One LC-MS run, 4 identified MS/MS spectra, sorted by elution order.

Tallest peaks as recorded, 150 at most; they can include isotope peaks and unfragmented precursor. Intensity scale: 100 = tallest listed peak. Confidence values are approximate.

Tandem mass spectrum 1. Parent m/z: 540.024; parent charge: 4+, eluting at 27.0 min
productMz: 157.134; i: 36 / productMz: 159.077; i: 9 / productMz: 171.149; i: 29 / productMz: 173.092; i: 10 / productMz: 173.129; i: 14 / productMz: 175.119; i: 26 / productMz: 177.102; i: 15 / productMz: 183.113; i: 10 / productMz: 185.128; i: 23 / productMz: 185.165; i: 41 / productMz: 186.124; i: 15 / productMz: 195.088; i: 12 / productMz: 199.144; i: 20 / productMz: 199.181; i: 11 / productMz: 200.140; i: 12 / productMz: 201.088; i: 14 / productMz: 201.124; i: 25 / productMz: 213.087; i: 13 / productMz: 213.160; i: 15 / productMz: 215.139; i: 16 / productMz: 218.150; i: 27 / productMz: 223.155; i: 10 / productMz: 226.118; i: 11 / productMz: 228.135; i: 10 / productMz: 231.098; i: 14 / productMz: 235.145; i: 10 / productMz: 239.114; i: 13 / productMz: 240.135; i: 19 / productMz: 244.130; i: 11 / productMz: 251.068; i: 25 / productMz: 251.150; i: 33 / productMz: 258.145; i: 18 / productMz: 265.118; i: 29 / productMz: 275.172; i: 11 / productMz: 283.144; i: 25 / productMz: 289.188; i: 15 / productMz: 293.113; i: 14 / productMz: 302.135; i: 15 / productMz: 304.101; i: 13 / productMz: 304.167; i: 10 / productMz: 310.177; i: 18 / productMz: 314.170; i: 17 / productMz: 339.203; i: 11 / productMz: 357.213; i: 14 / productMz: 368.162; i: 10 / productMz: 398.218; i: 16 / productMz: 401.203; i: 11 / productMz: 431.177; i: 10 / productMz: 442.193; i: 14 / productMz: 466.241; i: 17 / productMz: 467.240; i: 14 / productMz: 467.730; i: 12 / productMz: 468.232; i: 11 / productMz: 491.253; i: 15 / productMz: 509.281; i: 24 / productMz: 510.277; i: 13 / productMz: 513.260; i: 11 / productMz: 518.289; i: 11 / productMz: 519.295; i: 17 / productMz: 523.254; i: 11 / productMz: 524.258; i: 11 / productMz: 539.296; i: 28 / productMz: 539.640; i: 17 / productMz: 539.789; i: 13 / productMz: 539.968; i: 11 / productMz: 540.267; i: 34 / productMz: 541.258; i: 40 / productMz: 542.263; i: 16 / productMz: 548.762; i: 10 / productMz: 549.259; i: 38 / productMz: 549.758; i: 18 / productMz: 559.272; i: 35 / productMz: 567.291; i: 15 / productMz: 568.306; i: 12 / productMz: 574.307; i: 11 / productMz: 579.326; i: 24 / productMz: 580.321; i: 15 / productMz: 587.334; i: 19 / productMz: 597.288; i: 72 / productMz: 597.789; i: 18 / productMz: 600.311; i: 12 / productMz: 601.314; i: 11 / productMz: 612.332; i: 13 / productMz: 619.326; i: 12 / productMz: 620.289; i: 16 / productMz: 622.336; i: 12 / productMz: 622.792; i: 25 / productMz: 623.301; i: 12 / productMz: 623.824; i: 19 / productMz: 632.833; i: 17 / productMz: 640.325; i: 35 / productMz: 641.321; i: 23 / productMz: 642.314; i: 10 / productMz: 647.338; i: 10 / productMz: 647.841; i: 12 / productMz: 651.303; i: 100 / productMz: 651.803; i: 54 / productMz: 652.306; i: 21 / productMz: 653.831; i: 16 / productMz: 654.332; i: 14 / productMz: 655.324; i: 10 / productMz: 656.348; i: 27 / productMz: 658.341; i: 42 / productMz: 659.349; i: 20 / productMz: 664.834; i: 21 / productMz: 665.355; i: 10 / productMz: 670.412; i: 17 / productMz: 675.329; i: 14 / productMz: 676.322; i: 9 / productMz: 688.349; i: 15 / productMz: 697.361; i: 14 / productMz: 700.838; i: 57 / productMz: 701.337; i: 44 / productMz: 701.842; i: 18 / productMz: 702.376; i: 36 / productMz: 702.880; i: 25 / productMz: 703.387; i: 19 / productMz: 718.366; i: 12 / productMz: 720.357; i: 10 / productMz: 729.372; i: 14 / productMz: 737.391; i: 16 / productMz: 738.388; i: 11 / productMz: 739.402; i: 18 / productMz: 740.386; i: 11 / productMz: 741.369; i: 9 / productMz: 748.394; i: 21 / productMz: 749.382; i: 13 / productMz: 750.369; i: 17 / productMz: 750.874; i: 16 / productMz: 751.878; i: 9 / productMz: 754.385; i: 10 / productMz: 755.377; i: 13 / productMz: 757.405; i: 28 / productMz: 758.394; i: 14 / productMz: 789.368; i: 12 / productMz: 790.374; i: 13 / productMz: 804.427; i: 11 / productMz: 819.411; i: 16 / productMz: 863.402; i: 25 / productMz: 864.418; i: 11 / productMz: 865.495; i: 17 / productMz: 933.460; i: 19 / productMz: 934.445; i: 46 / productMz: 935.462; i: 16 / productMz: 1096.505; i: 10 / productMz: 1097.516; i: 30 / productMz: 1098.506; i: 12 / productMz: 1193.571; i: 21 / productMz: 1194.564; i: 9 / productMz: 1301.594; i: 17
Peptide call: EKSDVVVVGFYADKESDAAK (prob. 99%)
Backbone bonds with an ion: 15 of 19 | Order not fixed by the main ion series: E1-K2, D4-V5, S16-D17, A19-K20
Peak identities:
- 173.092: b3++
- 200.140: y2-H2O
- 201.124: y2-NH3
- 218.150: y2
- 240.135: b2-H2O
- 258.145: b2
- 289.188: y3
- 302.135: y6-NH3++
- 304.167: int VGF
- 314.170: int DVV
- 368.162: int GFY
- 401.203: int SDVV
- 442.193: b4-H2O
- 467.730: y9++
- 468.232: y9++ iso1
- 491.253: y5
- 513.260: b14+++
- 549.259: y10++
- 549.758: y10++ iso1
- 559.272: b5
- 620.289: y6
- 622.792: y11++
- 640.325: b6-H2O
- 647.841: b12++
- 651.303: y12++
- 651.803: y12++ iso1
- 652.306: y12++ iso2
- 658.341: b6
- 659.349: b6 iso1
- 700.838: y13++
- 701.337: y13++ iso1
- 701.842: y13++ iso2
- 739.402: b7-H2O
- 740.386: b7-NH3
- 741.369: y14-H2O++
- 748.394: y7
- 750.369: y14++
- 750.874: y14++ iso1
- 757.405: b7
- 863.402: y8
- 934.445: y9
- 1097.516: y10
- 1301.594: y12

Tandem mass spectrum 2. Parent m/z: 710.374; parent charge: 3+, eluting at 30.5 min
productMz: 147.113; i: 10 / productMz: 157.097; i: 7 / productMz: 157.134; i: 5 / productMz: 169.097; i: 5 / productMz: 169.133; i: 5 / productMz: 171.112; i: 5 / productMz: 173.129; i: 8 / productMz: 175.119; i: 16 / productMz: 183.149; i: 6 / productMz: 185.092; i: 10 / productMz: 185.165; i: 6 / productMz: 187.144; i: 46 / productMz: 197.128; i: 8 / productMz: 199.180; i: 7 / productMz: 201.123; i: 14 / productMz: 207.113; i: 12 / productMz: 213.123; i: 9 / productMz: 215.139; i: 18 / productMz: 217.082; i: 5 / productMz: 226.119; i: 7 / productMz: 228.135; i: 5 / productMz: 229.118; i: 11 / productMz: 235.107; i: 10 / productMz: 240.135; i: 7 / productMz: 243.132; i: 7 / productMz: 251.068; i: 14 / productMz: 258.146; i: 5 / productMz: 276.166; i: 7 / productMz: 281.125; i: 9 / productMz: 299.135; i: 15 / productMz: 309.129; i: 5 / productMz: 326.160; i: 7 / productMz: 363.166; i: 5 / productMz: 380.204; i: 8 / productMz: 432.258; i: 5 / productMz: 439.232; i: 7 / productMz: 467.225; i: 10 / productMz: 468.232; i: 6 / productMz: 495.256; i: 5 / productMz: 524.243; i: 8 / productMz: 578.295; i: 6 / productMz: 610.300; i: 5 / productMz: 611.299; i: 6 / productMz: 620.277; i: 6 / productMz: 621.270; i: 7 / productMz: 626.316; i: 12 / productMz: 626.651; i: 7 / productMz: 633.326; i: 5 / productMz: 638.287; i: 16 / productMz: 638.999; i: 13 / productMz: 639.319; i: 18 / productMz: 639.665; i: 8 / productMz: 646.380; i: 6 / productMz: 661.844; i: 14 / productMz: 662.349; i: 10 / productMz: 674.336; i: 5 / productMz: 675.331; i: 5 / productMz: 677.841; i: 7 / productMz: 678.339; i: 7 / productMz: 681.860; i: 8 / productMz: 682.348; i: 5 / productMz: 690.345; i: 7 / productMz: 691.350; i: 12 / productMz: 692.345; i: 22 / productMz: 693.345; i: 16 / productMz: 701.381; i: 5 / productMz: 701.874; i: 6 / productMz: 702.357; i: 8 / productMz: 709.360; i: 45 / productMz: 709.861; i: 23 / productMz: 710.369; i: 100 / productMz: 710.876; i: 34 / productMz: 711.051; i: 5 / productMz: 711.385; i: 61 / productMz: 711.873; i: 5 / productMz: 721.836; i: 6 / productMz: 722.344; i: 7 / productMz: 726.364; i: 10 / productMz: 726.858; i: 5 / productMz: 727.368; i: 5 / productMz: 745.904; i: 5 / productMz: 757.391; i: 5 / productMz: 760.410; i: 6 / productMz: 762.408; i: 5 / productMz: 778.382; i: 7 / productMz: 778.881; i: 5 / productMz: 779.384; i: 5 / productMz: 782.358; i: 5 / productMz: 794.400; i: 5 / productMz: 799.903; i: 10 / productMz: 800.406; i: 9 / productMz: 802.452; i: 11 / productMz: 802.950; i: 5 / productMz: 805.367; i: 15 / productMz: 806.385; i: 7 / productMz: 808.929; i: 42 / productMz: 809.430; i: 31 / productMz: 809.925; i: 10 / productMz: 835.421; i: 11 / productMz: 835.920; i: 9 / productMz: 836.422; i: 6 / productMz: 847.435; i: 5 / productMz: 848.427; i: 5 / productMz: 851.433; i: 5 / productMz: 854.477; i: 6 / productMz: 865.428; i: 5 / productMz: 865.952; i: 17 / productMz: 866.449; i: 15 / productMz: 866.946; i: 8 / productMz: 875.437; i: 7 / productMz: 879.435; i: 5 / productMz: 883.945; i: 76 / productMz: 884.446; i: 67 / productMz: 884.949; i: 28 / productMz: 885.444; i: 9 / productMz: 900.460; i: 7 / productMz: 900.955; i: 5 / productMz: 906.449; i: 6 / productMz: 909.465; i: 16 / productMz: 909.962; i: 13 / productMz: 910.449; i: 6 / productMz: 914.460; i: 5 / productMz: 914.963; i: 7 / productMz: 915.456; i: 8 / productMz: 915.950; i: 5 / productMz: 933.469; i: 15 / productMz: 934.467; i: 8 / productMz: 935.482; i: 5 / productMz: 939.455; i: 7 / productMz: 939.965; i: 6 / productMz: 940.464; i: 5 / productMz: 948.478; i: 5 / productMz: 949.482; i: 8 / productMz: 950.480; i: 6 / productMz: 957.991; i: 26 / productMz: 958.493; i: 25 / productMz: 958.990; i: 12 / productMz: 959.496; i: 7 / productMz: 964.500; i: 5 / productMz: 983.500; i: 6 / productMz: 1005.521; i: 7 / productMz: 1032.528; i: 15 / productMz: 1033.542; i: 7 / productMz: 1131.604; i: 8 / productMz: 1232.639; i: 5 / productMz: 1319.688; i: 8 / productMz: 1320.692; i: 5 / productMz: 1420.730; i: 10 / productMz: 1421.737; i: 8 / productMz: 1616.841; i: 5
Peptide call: TLPSNPVTSTVVKDEESGIR (prob. 99%)
Backbone bonds with an ion: 15 of 19 | Order not fixed by the main ion series: T1-L2, S17-I19
Peak identities:
- 175.119: y1
- 187.144: a2
- 197.128: b2-H2O
- 215.139: b2
- 240.135: int SGI-H2O
- 258.146: int SGI
- 281.125: int PSN-H2O
- 299.135: int PSN
- 432.258: y4
- 495.256: b5-H2O
- 638.999: y18+++
- 690.345: y6
- 701.874: y13-H2O++
- 702.357: y13-NH3++
- 760.410: y14++
- 805.367: y7
- 808.929: y15++
- 809.430: y15++ iso1
- 809.925: y15++ iso2
- 865.952: y16++
- 866.449: y16++ iso1
- 866.946: y16++ iso2
- 883.945: b17-H2O++
- 884.446: b17-H2O++ iso1
- 884.949: b17-H2O++ iso2
- 885.444: b17-H2O++ iso3
- 900.460: y17-H2O++
- 900.955: y17-H2O++ iso1
- 909.465: y17++
- 909.962: y17++ iso1
- 933.469: y8
- 934.467: y8 iso1
- 949.482: y18-NH3++
- 957.991: y18++
- 958.493: y18++ iso1
- 958.990: y18++ iso2
- 959.496: y18++ iso3
- 1005.521: y19-H2O++
- 1032.528: y9
- 1131.604: y10
- 1232.639: y11
- 1319.688: y12
- 1320.692: y12 iso1
- 1420.730: y13
- 1421.737: y13 iso1
- 1616.841: y15

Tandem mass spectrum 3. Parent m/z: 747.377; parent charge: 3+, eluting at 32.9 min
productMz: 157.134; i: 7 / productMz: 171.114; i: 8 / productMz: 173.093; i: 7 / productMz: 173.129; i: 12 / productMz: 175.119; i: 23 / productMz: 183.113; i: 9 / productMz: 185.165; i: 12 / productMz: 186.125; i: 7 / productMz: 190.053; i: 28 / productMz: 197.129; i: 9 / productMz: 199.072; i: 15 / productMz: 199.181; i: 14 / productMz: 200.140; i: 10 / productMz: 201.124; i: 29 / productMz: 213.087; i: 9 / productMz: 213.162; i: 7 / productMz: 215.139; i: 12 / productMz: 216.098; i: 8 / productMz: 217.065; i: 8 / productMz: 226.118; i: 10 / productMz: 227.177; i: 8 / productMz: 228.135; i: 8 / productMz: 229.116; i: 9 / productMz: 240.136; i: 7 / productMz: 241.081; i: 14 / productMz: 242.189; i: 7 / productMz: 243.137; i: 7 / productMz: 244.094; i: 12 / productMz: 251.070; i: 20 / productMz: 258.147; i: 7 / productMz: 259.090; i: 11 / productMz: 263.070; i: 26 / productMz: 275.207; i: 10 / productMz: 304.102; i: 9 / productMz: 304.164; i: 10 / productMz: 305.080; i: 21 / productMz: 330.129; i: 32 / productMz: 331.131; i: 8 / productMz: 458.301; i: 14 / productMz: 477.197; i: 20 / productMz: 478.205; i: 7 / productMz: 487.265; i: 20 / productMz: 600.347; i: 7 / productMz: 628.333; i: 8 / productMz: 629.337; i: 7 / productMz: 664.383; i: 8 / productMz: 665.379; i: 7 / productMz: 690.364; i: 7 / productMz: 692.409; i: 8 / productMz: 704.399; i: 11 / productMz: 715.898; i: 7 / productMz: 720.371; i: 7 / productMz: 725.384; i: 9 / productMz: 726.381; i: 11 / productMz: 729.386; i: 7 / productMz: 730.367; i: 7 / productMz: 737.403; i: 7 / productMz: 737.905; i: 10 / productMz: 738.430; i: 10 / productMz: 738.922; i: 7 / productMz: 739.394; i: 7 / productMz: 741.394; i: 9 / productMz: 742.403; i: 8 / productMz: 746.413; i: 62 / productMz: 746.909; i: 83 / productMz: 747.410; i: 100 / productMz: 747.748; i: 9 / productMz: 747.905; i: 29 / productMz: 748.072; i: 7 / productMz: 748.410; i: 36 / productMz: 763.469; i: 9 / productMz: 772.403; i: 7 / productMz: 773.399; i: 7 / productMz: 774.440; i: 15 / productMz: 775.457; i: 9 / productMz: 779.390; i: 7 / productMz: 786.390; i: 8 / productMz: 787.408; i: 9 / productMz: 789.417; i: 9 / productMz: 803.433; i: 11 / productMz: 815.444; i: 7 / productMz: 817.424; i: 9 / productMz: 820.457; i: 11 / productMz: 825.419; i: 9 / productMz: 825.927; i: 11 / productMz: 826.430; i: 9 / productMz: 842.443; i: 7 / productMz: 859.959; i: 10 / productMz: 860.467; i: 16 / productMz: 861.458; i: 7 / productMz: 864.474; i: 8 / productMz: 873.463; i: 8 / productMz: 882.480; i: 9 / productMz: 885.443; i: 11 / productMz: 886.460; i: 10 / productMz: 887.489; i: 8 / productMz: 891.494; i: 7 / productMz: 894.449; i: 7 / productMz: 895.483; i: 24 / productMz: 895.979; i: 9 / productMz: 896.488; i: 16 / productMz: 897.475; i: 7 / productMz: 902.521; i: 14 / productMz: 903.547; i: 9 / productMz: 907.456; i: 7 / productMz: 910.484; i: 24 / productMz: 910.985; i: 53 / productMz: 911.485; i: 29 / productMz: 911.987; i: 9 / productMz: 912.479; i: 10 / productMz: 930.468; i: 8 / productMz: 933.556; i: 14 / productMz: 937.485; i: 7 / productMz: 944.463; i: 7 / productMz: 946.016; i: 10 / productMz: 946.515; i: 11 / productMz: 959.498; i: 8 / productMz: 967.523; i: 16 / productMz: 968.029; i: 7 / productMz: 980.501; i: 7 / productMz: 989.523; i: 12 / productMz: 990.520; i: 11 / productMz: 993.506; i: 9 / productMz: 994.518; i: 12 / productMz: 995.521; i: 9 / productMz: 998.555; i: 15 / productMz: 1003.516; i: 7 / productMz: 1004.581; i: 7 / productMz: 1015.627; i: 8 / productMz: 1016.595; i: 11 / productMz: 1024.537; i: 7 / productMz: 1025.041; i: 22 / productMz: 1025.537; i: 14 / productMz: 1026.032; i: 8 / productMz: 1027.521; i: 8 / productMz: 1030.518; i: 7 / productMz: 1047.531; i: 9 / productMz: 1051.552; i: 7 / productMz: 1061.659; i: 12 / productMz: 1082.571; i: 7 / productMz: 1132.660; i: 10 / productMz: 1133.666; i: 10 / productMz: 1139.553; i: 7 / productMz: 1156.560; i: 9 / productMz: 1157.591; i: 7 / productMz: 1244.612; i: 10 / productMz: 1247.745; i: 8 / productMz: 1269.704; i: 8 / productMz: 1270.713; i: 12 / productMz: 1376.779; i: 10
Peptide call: M(+15.99)DSTANEVESVKIQSFPTLK (prob. 90%)
Backbone bonds with an ion: 11 of 19 | Order not fixed by the main ion series: M1-D2, N6-E7, S10-K12, S15-F16, P17-K20
Peak identities:
- 199.072: b2-CH4SO
- 242.189: y2-H2O
- 263.070: b2
- 458.301: y4
- 692.409: y6
- 738.430: y13++
- 803.433: y7-NH3
- 820.457: y7
- 859.959: y15++
- 860.467: y15++ iso1
- 895.483: y16++
- 895.979: y16++ iso1
- 896.488: y16++ iso2
- 933.556: y8
- 937.485: y17-NH3++
- 946.016: y17++
- 946.515: y17++ iso1
- 989.523: y18++
- 1247.745: y11
- 1376.779: y12

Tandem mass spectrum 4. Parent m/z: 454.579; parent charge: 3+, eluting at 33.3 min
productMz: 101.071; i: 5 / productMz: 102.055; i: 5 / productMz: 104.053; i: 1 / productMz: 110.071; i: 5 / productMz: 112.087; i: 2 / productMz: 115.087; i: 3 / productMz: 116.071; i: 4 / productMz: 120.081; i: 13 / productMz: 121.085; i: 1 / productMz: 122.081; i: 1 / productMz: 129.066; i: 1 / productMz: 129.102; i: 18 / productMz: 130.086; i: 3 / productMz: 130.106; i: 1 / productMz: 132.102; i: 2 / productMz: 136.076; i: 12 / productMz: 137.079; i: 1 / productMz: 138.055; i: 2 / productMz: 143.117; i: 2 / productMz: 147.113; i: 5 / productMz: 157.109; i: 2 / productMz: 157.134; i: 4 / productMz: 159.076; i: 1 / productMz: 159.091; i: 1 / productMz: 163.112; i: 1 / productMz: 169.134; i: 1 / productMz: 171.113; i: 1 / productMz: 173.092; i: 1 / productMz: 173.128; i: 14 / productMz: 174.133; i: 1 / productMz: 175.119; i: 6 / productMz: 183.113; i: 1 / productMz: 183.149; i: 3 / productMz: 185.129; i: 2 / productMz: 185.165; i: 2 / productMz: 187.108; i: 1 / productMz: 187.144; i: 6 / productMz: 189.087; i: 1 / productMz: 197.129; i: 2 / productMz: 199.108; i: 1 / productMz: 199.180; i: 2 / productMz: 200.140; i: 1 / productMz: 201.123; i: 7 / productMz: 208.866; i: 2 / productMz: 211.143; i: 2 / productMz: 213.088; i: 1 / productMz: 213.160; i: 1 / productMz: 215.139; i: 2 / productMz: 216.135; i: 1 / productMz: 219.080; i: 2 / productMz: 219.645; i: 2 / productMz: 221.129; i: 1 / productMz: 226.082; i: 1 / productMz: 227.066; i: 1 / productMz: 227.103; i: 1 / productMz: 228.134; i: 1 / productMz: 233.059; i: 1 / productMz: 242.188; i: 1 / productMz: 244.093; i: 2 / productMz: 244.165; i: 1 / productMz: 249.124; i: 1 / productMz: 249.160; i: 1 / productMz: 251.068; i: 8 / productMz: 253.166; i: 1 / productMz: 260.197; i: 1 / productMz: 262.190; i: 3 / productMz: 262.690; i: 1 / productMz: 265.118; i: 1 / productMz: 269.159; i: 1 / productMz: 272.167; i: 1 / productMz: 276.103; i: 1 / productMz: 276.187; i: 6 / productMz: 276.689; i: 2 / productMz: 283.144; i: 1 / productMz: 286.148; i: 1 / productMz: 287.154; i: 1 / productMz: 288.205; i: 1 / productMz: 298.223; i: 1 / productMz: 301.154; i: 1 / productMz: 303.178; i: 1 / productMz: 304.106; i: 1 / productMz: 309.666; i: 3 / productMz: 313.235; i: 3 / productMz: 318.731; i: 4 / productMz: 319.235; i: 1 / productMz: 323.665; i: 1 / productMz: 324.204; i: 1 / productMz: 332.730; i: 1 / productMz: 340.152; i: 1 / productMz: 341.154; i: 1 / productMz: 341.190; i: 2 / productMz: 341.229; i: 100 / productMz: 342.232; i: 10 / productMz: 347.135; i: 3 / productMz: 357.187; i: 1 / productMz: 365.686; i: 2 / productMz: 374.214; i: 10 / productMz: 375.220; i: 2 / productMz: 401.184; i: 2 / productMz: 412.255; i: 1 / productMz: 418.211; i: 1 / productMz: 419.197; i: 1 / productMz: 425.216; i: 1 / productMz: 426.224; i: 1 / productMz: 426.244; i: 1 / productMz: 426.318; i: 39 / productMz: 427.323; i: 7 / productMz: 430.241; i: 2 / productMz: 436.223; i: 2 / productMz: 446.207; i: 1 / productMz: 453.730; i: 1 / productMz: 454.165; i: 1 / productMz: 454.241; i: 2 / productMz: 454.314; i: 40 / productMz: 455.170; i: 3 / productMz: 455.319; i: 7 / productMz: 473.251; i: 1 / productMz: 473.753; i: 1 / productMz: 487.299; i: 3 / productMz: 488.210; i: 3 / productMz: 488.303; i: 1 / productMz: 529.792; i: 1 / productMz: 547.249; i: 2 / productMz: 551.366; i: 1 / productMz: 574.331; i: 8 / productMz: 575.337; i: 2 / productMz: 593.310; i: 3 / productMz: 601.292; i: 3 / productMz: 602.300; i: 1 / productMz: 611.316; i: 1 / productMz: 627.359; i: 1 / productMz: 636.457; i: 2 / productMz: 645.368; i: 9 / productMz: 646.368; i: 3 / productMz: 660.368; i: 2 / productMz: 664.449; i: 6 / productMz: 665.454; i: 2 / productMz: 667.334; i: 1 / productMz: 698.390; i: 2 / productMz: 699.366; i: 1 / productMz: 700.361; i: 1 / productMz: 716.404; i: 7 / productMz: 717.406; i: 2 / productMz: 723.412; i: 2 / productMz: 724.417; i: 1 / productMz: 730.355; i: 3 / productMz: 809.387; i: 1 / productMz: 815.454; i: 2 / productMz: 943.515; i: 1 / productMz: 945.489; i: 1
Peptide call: SIAM(+15.99)QVAASLAQR (prob. 99%)
Backbone bonds with an ion: 10 of 12 | Order not fixed by the main ion series: S1-I2, A3-M4
Peak identities:
- 101.071: imm(Q)
- 104.053: imm(M)
- 112.087: imm(R-NH3)
- 157.109: y1-H2O
- 173.128: a2
- 174.133: a2 iso1
- 175.119: y1
- 183.113: b2-H2O
- 201.123: b2
- 244.165: a3
- 286.148: y2-NH3
- 303.178: y2
- 357.187: y3-NH3
- 374.214: y3
- 375.220: y3 iso1
- 401.184: b4-H2O
- 419.197: b4
- 487.299: y4
- 488.303: y4 iso1
- 547.249: b5
- 574.331: y5
- 575.337: y5 iso1
- 627.359: y6-H2O
- 645.368: y6
- 646.368: y6 iso1
- 698.390: y7-H2O
- 716.404: y7
- 717.406: y7 iso1

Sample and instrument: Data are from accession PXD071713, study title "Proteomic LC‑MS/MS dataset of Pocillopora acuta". Sample origin: Pocillopora acuta. The sample: material: whole larvae (pool of 10); time: planula larva. Digestion protease: trypsin. The fragmentation method was HCD, and the measurements were made on Q Exactive HF.